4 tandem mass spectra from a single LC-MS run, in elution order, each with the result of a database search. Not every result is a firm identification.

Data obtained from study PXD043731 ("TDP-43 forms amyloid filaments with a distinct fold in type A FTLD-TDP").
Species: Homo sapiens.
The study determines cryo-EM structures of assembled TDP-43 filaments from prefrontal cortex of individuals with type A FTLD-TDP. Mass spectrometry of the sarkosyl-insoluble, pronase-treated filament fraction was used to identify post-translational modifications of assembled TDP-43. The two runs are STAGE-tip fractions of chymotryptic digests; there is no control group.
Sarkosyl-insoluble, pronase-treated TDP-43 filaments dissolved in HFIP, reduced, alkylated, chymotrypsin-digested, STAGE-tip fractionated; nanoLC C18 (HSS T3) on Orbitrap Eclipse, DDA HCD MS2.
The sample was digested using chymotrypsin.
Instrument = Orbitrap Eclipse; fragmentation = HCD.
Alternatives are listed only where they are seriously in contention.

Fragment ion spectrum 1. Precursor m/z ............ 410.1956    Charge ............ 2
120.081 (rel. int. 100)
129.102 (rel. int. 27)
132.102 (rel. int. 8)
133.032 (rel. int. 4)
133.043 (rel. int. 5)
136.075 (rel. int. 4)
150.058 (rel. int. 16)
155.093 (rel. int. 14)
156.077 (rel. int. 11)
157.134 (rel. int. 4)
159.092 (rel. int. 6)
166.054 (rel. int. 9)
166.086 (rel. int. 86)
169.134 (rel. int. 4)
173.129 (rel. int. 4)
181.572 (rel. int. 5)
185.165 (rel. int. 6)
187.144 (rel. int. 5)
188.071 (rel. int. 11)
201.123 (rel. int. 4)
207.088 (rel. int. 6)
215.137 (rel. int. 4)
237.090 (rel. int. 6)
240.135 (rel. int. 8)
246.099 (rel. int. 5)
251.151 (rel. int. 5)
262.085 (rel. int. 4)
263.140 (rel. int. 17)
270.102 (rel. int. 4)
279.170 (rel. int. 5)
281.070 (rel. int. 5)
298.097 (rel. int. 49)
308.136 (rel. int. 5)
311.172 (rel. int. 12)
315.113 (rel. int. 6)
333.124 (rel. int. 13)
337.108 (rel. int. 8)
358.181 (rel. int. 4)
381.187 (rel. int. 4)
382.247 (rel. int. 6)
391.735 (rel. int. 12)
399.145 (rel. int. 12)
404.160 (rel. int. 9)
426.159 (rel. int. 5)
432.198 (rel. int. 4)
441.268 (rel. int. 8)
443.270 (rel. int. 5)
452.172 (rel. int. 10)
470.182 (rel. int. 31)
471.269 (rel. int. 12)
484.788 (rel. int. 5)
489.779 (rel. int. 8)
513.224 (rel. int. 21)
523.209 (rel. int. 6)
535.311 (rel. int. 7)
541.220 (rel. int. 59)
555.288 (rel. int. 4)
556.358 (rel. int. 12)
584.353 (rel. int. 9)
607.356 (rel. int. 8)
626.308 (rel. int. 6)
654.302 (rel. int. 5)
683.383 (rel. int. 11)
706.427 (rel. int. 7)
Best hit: HC(+57.02)TAALF (prob. 0.90)
Peak assignments:
120.081 (rel. int. 100) imm. F
129.102 (rel. int. 27) n/a
132.102 (rel. int. 8) n/a
133.032 (rel. int. 4) n/a
133.043 (rel. int. 5) imm. C(cam)
136.075 (rel. int. 4) n/a
150.058 (rel. int. 16) n/a
155.093 (rel. int. 14) n/a
156.077 (rel. int. 11) n/a
157.134 (rel. int. 4) n/a
159.092 (rel. int. 6) n/a
166.054 (rel. int. 9) n/a
166.086 (rel. int. 86) y1
169.134 (rel. int. 4) n/a
173.129 (rel. int. 4) n/a
181.572 (rel. int. 5) n/a
185.165 (rel. int. 6) n/a
187.144 (rel. int. 5) n/a
188.071 (rel. int. 11) n/a
201.123 (rel. int. 4) n/a
207.088 (rel. int. 6) n/a
215.137 (rel. int. 4) n/a
237.090 (rel. int. 6) n/a
240.135 (rel. int. 8) n/a
246.099 (rel. int. 5) n/a
251.151 (rel. int. 5) n/a
262.085 (rel. int. 4) internal-C(+57.02)T
263.140 (rel. int. 17) n/a
270.102 (rel. int. 4) a2
279.170 (rel. int. 5) y2
281.070 (rel. int. 5) n/a
298.097 (rel. int. 49) b2
308.136 (rel. int. 5) n/a
311.172 (rel. int. 12) n/a
315.113 (rel. int. 6) internal-C(+57.02)TA-H2O
333.124 (rel. int. 13) internal-C(+57.02)TA
337.108 (rel. int. 8) n/a
358.181 (rel. int. 4) n/a
381.187 (rel. int. 4) n/a
382.247 (rel. int. 6) n/a
391.735 (rel. int. 12) n/a
399.145 (rel. int. 12) b3
404.160 (rel. int. 9) internal-C(+57.02)TAA
426.159 (rel. int. 5) n/a
432.198 (rel. int. 4) n/a
441.268 (rel. int. 8) n/a
443.270 (rel. int. 5) n/a
452.172 (rel. int. 10) b4-H2O
470.182 (rel. int. 31) b4
471.269 (rel. int. 12) n/a
484.788 (rel. int. 5) n/a
489.779 (rel. int. 8) n/a
513.224 (rel. int. 21) a5
523.209 (rel. int. 6) b5-H2O
535.311 (rel. int. 7) n/a
541.220 (rel. int. 59) b5
555.288 (rel. int. 4) n/a
556.358 (rel. int. 12) n/a
584.353 (rel. int. 9) n/a
607.356 (rel. int. 8) n/a
626.308 (rel. int. 6) a6
654.302 (rel. int. 5) b6
683.383 (rel. int. 11) n/a
706.427 (rel. int. 7) n/a

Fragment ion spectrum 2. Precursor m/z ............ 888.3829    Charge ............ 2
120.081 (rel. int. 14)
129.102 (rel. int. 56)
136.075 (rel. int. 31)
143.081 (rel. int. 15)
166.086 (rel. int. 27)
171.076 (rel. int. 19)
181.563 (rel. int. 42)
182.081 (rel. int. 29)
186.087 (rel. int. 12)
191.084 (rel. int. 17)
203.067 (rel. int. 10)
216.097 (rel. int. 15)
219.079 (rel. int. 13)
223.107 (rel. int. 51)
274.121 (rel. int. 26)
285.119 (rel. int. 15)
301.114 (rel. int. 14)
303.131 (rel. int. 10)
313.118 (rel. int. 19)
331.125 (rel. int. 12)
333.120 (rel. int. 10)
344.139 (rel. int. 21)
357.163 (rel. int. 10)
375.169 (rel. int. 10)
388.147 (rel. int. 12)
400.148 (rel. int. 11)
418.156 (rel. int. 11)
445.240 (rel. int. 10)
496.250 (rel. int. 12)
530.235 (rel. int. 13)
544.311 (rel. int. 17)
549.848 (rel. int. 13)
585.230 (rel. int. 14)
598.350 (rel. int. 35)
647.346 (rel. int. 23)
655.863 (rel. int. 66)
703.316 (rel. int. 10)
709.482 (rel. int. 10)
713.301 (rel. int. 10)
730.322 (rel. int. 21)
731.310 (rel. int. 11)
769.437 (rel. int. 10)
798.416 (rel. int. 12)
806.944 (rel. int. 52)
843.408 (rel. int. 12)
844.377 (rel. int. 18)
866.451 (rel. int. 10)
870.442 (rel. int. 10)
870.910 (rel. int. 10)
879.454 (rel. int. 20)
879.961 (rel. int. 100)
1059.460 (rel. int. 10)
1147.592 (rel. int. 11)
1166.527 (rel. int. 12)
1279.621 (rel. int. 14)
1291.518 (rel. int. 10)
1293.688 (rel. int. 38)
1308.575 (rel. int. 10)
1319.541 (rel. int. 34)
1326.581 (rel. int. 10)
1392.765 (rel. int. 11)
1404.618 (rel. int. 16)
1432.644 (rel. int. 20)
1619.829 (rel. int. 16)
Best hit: IC(+57.02)TASNTIGQDSQSMY (prob. 0.90)
Peak assignments:
120.081 (rel. int. 14) n/a
129.102 (rel. int. 56) n/a
136.075 (rel. int. 31) imm. Y
143.081 (rel. int. 15) n/a
166.086 (rel. int. 27) n/a
171.076 (rel. int. 19) n/a
181.563 (rel. int. 42) n/a
182.081 (rel. int. 29) y1
186.087 (rel. int. 12) n/a
191.084 (rel. int. 17) n/a
203.067 (rel. int. 10) n/a
216.097 (rel. int. 15) n/a
219.079 (rel. int. 13) n/a
223.107 (rel. int. 51) n/a
274.121 (rel. int. 26) b2
285.119 (rel. int. 15) n/a
301.114 (rel. int. 14) n/a
303.131 (rel. int. 10) n/a
313.118 (rel. int. 19) y2
331.125 (rel. int. 12) n/a
333.120 (rel. int. 10) n/a
344.139 (rel. int. 21) n/a
357.163 (rel. int. 10) b3-H2O
375.169 (rel. int. 10) b3
388.147 (rel. int. 12) n/a
400.148 (rel. int. 11) y3
418.156 (rel. int. 11) n/a
445.240 (rel. int. 10) n/a
496.250 (rel. int. 12) n/a
530.235 (rel. int. 13) n/a
544.311 (rel. int. 17) n/a
549.848 (rel. int. 13) n/a
585.230 (rel. int. 14) n/a
598.350 (rel. int. 35) n/a
647.346 (rel. int. 23) n/a
655.863 (rel. int. 66) n/a
703.316 (rel. int. 10) n/a
709.482 (rel. int. 10) n/a
713.301 (rel. int. 10) n/a
730.322 (rel. int. 21) b7-H2O
731.310 (rel. int. 11) b7-NH3
769.437 (rel. int. 10) n/a
798.416 (rel. int. 12) n/a
806.944 (rel. int. 52) n/a
843.408 (rel. int. 12) b8-H2O
844.377 (rel. int. 18) b8-NH3
866.451 (rel. int. 10) n/a
870.442 (rel. int. 10) n/a
870.910 (rel. int. 10) n/a
879.454 (rel. int. 20) n/a
879.961 (rel. int. 100) n/a
1059.460 (rel. int. 10) n/a
1147.592 (rel. int. 11) n/a
1166.527 (rel. int. 12) n/a
1279.621 (rel. int. 14) n/a
1291.518 (rel. int. 10) n/a
1293.688 (rel. int. 38) n/a
1308.575 (rel. int. 10) n/a
1319.541 (rel. int. 34) n/a
1326.581 (rel. int. 10) n/a
1392.765 (rel. int. 11) n/a
1404.618 (rel. int. 16) n/a
1432.644 (rel. int. 20) n/a
1619.829 (rel. int. 16) n/a

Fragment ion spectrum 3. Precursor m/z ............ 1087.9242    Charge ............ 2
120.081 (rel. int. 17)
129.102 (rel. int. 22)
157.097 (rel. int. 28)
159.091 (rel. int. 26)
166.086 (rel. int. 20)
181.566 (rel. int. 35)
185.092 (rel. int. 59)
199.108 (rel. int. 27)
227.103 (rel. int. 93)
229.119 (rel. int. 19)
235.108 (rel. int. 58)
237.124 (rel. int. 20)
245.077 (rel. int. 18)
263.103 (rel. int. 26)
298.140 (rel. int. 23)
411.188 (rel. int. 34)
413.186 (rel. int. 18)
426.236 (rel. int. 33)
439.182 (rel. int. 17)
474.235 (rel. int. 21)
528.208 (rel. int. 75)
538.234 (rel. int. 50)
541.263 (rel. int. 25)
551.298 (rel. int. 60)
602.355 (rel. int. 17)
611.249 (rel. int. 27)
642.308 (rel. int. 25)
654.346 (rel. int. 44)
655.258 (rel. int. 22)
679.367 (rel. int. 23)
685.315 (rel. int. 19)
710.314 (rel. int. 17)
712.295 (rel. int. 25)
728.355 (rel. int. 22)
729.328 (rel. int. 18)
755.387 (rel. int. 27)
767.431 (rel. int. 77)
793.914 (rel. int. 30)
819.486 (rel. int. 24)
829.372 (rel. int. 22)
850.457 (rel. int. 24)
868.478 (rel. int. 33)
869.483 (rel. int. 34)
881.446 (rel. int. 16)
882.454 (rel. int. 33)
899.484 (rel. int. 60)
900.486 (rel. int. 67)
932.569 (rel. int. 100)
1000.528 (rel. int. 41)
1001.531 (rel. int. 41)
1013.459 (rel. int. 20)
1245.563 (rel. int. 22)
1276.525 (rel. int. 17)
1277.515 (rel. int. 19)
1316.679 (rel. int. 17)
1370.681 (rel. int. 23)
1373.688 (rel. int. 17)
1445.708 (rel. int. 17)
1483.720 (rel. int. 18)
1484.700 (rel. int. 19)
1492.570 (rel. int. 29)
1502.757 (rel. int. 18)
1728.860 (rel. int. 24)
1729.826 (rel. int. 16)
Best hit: EWDEMQRWDTDEEGMAF (prob. 0.60)
Peak assignments:
120.081 (rel. int. 17) imm. F
129.102 (rel. int. 22) n/a
157.097 (rel. int. 28) n/a
159.091 (rel. int. 26) imm. W
166.086 (rel. int. 20) y1
181.566 (rel. int. 35) n/a
185.092 (rel. int. 59) n/a
199.108 (rel. int. 27) n/a
227.103 (rel. int. 93) n/a
229.119 (rel. int. 19) n/a
235.108 (rel. int. 58) n/a
237.124 (rel. int. 20) y2
245.077 (rel. int. 18) n/a
263.103 (rel. int. 26) n/a
298.140 (rel. int. 23) n/a
411.188 (rel. int. 34) n/a
413.186 (rel. int. 18) n/a
426.236 (rel. int. 33) n/a
439.182 (rel. int. 17) n/a
474.235 (rel. int. 21) n/a
528.208 (rel. int. 75) n/a
538.234 (rel. int. 50) n/a
541.263 (rel. int. 25) n/a
551.298 (rel. int. 60) n/a
602.355 (rel. int. 17) n/a
611.249 (rel. int. 27) n/a
642.308 (rel. int. 25) n/a
654.346 (rel. int. 44) n/a
655.258 (rel. int. 22) n/a
679.367 (rel. int. 23) n/a
685.315 (rel. int. 19) n/a
710.314 (rel. int. 17) n/a
712.295 (rel. int. 25) n/a
728.355 (rel. int. 22) n/a
729.328 (rel. int. 18) n/a
755.387 (rel. int. 27) n/a
767.431 (rel. int. 77) n/a
793.914 (rel. int. 30) n/a
819.486 (rel. int. 24) n/a
829.372 (rel. int. 22) n/a
850.457 (rel. int. 24) n/a
868.478 (rel. int. 33) n/a
869.483 (rel. int. 34) n/a
881.446 (rel. int. 16) n/a
882.454 (rel. int. 33) n/a
899.484 (rel. int. 60) n/a
900.486 (rel. int. 67) n/a
932.569 (rel. int. 100) n/a
1000.528 (rel. int. 41) n/a
1001.531 (rel. int. 41) n/a
1013.459 (rel. int. 20) n/a
1245.563 (rel. int. 22) n/a
1276.525 (rel. int. 17) b9
1277.515 (rel. int. 19) n/a
1316.679 (rel. int. 17) n/a
1370.681 (rel. int. 23) n/a
1373.688 (rel. int. 17) n/a
1445.708 (rel. int. 17) n/a
1483.720 (rel. int. 18) n/a
1484.700 (rel. int. 19) n/a
1492.570 (rel. int. 29) b11
1502.757 (rel. int. 18) n/a
1728.860 (rel. int. 24) n/a
1729.826 (rel. int. 16) n/a

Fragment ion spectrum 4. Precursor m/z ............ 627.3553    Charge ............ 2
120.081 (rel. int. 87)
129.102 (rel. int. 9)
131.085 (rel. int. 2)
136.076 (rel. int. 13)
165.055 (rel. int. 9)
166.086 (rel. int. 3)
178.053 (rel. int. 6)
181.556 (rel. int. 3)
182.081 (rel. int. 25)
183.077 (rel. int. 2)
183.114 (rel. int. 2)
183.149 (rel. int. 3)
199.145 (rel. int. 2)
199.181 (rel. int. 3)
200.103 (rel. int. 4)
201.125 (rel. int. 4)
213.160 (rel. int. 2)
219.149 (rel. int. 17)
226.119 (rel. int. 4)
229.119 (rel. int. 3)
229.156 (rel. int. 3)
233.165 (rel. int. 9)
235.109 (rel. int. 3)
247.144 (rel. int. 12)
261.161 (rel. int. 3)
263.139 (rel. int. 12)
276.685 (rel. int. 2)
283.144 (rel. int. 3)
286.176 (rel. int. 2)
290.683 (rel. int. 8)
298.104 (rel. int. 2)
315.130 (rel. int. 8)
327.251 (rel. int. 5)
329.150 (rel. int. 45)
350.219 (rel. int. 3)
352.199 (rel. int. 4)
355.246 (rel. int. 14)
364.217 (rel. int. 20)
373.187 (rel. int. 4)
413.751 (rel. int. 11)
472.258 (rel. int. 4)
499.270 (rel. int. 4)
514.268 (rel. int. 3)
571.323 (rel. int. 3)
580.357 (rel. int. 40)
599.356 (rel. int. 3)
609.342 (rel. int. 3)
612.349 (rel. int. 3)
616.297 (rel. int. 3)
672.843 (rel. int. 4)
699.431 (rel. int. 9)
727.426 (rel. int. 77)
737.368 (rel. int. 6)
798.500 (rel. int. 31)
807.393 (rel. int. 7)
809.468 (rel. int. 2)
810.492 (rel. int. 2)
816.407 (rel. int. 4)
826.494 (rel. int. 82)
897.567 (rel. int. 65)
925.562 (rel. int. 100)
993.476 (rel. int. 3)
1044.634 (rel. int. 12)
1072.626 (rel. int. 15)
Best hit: RVVPQFVVFY (prob. 0.95)
Peak assignments:
120.081 (rel. int. 87) imm. F
129.102 (rel. int. 9) n/a
131.085 (rel. int. 2) n/a
136.076 (rel. int. 13) imm. Y
165.055 (rel. int. 9) n/a
166.086 (rel. int. 3) n/a
178.053 (rel. int. 6) n/a
181.556 (rel. int. 3) n/a
182.081 (rel. int. 25) y1
183.077 (rel. int. 2) n/a
183.114 (rel. int. 2) n/a
183.149 (rel. int. 3) n/a
199.145 (rel. int. 2) internal-VV
199.181 (rel. int. 3) n/a
200.103 (rel. int. 4) n/a
201.125 (rel. int. 4) n/a
213.160 (rel. int. 2) n/a
219.149 (rel. int. 17) internal-FV-CO
226.119 (rel. int. 4) internal-PQ
229.119 (rel. int. 3) n/a
229.156 (rel. int. 3) n/a
233.165 (rel. int. 9) n/a
235.109 (rel. int. 3) n/a
247.144 (rel. int. 12) internal-FV
261.161 (rel. int. 3) n/a
263.139 (rel. int. 12) n/a
276.685 (rel. int. 2) n/a
283.144 (rel. int. 3) n/a
286.176 (rel. int. 2) n/a
290.683 (rel. int. 8) b5^2
298.104 (rel. int. 2) n/a
315.130 (rel. int. 8) n/a
327.251 (rel. int. 5) a3
329.150 (rel. int. 45) y2
350.219 (rel. int. 3) n/a
352.199 (rel. int. 4) n/a
355.246 (rel. int. 14) b3
364.217 (rel. int. 20) b6^2
373.187 (rel. int. 4) internal-PQF
413.751 (rel. int. 11) b7^2
472.258 (rel. int. 4) internal-VPQF
499.270 (rel. int. 4) n/a
514.268 (rel. int. 3) n/a
571.323 (rel. int. 3) internal-PQFVV
580.357 (rel. int. 40) b5
599.356 (rel. int. 3) n/a
609.342 (rel. int. 3) n/a
612.349 (rel. int. 3) n/a
616.297 (rel. int. 3) n/a
672.843 (rel. int. 4) n/a
699.431 (rel. int. 9) a6
727.426 (rel. int. 77) b6
737.368 (rel. int. 6) n/a
798.500 (rel. int. 31) a7
807.393 (rel. int. 7) n/a
809.468 (rel. int. 2) b7-NH3
810.492 (rel. int. 2) n/a
816.407 (rel. int. 4) n/a
826.494 (rel. int. 82) b7
897.567 (rel. int. 65) a8
925.562 (rel. int. 100) b8
993.476 (rel. int. 3) n/a
1044.634 (rel. int. 12) a9
1072.626 (rel. int. 15) b9